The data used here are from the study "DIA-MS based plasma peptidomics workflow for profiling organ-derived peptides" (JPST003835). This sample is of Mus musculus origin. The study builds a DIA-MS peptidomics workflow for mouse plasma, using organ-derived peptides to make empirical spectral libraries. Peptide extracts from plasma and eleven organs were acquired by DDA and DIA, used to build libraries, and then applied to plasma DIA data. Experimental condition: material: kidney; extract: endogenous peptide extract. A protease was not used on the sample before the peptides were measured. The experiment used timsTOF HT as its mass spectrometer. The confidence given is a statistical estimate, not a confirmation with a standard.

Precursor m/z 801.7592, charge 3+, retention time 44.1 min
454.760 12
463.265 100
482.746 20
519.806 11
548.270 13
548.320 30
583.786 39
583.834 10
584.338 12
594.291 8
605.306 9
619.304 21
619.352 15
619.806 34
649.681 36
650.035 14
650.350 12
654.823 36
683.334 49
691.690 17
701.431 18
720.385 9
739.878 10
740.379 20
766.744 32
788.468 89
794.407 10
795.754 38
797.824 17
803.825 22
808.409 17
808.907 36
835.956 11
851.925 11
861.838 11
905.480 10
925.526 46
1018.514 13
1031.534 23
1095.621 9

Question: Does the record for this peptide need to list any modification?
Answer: Yes, record acetylation on the N-terminus.

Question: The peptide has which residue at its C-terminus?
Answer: Serine, i.e. S.

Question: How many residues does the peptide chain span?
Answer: A total of 22 residues.

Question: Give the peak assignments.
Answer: y6 = 701.431 | y7 = 788.468 | y8 = 925.526 | y8^2 = 463.265 | y9^2 = 519.806 | y10 = 1095.621 | y10^2 = 548.320 | y11^2 = 583.834 | y12^2 = 619.352 | y14^2 = 720.385 | y17^2 = 905.480 | y19^2 = 1031.534 | b5 = 594.291 | b8^2 = 482.746 | b9^2 = 548.270 | b10^2 = 583.786 | b11^2 = 619.304 | b12^2 = 654.823 | b13^2 = 683.334 | b14^2 = 739.878 | b15^2 = 808.409 | b16^2 = 851.925 | y8-NH3^2 = 454.760 | precursor-H2O^3 = 795.754 | y11^2 isotope = 584.338

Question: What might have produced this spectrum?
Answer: [Acetyl]-SVIDHVRDMAAAGLHSNVRLLS
Chance of being right: 99%

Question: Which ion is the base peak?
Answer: The ion y8^2 gives the peak at m/z 463.265; it corresponds to the last 8 residues (HSNVRLLS), charge 2+.

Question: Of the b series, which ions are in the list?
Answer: b5, b8, b9, b10, b11, b12, b13, b14, b15 and b16.

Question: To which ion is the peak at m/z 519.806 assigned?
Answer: The peak at m/z 519.806 is y9^2: the last 9 residues (LHSNVRLLS), charge 2+.